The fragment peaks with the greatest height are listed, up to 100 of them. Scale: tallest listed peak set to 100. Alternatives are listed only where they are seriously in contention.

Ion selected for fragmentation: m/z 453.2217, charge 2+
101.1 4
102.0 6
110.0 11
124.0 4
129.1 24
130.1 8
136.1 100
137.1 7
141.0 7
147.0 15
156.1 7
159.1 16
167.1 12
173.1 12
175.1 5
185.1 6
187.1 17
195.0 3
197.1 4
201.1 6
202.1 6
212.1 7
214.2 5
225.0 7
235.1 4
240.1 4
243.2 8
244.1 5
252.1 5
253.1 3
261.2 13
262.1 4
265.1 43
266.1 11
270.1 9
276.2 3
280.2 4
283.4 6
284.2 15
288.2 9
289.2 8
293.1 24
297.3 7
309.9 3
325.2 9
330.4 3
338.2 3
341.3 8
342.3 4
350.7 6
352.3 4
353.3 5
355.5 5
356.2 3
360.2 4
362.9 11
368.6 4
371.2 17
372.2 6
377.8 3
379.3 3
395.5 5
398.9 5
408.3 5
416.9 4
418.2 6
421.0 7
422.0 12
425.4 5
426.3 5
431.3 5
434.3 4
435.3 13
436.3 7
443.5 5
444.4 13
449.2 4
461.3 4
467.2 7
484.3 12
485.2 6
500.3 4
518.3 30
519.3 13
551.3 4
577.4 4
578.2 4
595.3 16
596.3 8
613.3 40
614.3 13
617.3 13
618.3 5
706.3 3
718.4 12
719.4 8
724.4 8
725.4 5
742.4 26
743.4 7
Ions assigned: 147.0 [y1 +K], 284.2 [y2 +H], 371.2 [y3 +S], 484.3 [y4 +I], 613.3 [y5 +E], 742.4 [y6 +E], 293.1 [b2 +YE], 129.1 [y1-H2O], 595.3 [y5-H2O], 724.4 [y6-H2O], 265.1 [a2], 444.4 [parent-H2O 2+], 110.0 [H immonium], 614.3 [y5 iso1], 743.4 [y6 iso1]
Suggested sequence: YEEISHK (prob. 99%)
Modifications: none | Theoretical neutral mass: 904.4290 Da | Precursor mass error: -0.2 ppm | Intensity explained: 30% | Bond coverage: 6 of 6 | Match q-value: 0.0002 | Organism: Ruminiclostridium cellulolyticum | Residues the ladder does not order: none

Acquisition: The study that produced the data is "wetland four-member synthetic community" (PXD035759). Recorded for this sample: organism: Ruminiclostridium cellulolyticum + Desulfovibrio vulgaris + Methanospirillum hungatei + Methanosaeta concilii; strain: H10 + Hildenborough + JF-1 + GP6; material: cells (quad-culture cell pellet); medium: modified VM medium with 10 g/L cellulose. Enzyme used for proteolysis: trypsin. Spectra from LTQ Orbitrap Elite, fragmentation method HCD. Fragment tolerance: 0.5 m/z.